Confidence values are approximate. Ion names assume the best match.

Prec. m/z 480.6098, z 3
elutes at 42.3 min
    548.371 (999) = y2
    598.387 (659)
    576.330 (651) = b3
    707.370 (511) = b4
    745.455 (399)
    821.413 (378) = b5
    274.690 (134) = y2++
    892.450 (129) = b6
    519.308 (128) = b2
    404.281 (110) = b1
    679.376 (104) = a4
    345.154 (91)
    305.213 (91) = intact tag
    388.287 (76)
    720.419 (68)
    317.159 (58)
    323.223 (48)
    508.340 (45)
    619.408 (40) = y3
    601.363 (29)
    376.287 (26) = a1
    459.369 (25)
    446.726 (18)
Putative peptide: [TMTpro]-VDGMNAPK[TMTpro]
Probability: 0.99
Source protein: Eukaryotic translation initiation factor 4B (EIF4B, P23588); Species: Homo sapiens

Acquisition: The sample was obtained from Homo sapiens. Urea lysis, reduction/alkylation, Lys-C digestion, TMTpro 16-plex labelling, pooling, high-pH reversed-phase fractionation into 24 concatenated fractions; nanoLC C18 120-min gradient, Q Exactive HF-X, top-20 DDA. Experimental condition: run type: fraction series; extract: whole proteome (no phospho-enrichment); tmt channels: vehicle (DMSO) or ALK inhibitor (AL1), monoculture or coculture with fibroblasts, 4 replicates each; fraction: 15.